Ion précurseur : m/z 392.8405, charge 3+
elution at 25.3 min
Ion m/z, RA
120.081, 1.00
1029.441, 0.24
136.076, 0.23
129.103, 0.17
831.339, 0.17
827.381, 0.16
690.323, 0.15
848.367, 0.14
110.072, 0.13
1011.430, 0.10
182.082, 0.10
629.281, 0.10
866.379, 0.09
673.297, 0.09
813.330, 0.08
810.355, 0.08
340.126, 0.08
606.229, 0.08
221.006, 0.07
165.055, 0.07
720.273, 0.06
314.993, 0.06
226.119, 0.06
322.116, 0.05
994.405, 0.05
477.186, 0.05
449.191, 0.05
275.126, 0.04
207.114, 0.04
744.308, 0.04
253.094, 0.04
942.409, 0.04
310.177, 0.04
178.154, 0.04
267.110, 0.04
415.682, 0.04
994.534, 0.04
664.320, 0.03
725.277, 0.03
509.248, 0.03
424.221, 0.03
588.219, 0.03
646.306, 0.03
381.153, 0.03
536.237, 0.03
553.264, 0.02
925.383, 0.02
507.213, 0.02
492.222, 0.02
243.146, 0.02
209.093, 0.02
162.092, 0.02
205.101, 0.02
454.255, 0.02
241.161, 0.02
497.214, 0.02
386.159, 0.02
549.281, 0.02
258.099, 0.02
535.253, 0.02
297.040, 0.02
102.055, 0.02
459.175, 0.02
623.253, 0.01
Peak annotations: y(1) +Y (182.082) | y(2) +K (310.177) | y(3) +N (424.221) | y(4) +E (553.264) | y(5) +H (690.323) | y(6) +H (827.381) | y(7) +D (942.409) | y(8) +S (1029.441) | y(4)-18 (535.253) | y(4)-17 (536.237) | y(5)-17 (673.297) | y(6)-17 (810.355) | y(7)-17 (925.383) | y(8)-18 (1011.430) | a(2) (207.114) | int NK (243.146) | int DH (253.094) | int HE (267.110) | int HH (275.126) | int SDH-18 (322.116) | int SDH (340.126) | int HEN (381.153) | int SDHH (477.186) | int HENK (509.248) | Imm-E (102.055) | Imm-H (110.072) | Imm-F (120.081) | Imm-Y (136.076)
Sequence: FSDHHENKY
Estimated confidence: near certain, 99%
Monoisotopic mass: 1175.4996 Da
Matched intensity: 62%
From protein: Short transient receptor potential channel 4-associated protein (TRPC4AP, Q8TEL6)
Precursor neutral mass: 1175.500 Da
Order taken from the database: none

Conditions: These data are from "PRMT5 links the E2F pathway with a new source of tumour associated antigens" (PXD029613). Sample source (organism): Homo sapiens. Conditions of this sample: strain: HCT116; material: colon cancer cells. The peptides were analyzed without enzymatic digestion. MS used: Orbitrap Fusion Lumos.